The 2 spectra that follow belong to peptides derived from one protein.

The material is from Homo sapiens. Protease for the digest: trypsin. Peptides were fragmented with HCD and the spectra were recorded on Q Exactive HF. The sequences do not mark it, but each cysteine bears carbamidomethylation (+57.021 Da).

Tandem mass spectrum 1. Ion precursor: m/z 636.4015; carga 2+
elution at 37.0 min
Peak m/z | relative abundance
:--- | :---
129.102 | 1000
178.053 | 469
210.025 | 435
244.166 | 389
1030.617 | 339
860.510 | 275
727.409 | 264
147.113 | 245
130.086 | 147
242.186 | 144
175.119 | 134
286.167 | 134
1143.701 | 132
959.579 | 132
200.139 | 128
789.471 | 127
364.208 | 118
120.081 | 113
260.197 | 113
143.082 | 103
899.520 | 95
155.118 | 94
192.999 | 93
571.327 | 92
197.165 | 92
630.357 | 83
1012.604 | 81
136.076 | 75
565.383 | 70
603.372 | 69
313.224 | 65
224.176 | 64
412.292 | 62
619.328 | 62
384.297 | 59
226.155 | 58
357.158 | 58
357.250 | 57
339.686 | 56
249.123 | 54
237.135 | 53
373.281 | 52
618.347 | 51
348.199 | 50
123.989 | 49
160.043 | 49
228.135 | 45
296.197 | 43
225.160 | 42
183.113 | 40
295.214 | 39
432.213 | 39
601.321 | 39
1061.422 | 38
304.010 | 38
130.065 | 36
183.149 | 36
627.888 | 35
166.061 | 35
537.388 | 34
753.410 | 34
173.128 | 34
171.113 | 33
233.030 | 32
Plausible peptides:
1. KLAVASVTEILK 99%
Labelled peaks: y1 147.113, y2 260.197, y3 373.281, y5 603.372, y7 789.471, y8 860.510, y9 959.579, y10 1030.617, y11 1143.701, b2 242.186, b3 313.224, b4 412.292, b9 899.520, b10 1012.604, y1-H2O 129.102, y1-NH3 130.086, b2-H2O 224.176, b2-NH3 225.160, b3-H2O 295.214, b3-NH3 296.197, a4 384.297, p-NH3²⁺ 627.888

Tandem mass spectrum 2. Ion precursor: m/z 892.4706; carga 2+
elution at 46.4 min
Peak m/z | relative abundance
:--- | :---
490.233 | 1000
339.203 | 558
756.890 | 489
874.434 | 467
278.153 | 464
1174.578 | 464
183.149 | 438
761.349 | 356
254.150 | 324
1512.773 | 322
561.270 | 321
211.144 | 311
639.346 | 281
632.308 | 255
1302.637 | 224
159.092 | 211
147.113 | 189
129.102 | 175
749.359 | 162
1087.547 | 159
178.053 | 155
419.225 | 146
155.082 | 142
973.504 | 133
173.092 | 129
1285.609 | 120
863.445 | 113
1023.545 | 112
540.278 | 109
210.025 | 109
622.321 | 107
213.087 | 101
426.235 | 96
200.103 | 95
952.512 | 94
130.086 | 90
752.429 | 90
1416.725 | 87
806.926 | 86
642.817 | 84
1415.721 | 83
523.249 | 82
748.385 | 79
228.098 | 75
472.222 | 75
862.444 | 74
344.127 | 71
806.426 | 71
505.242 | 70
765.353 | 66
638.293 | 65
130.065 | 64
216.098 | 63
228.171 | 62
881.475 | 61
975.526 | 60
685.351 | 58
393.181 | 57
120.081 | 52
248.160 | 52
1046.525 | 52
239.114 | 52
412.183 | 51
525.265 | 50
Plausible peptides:
1. ATVPLQSNVIEAAPDMK 99%
Labelled peaks: y1 147.113, y2 278.153, y3 393.181, y4 490.233, y5 561.270, y6 632.308, y7 761.349, y8 874.434, y9 973.504, y10 1087.547, y11 1174.578, y12 1302.637, y13 1415.721, y14 1512.773, y14²⁺ 756.890, y15²⁺ 806.426, b2 173.092, y1-H2O 129.102, y1-NH3 130.086, y4-H2O 472.222, y12-NH3 1285.609, y12-H2O²⁺ 642.817, b2-H2O 155.082, b3-H2O 254.150, internal-PL-CO 183.149, internal-PL 211.144, internal-PD 213.087, internal-QS 216.098, internal-PLQ 339.203, internal-PDM 344.127, internal-PLQS 426.235, internal-PLQSN 540.278, internal-PLQSNV 639.346, y15²⁺ M+1 806.926, y13 M+1 1416.725

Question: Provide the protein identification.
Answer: DnaJ homolog subfamily C member 13 (DNAJC13, O75165).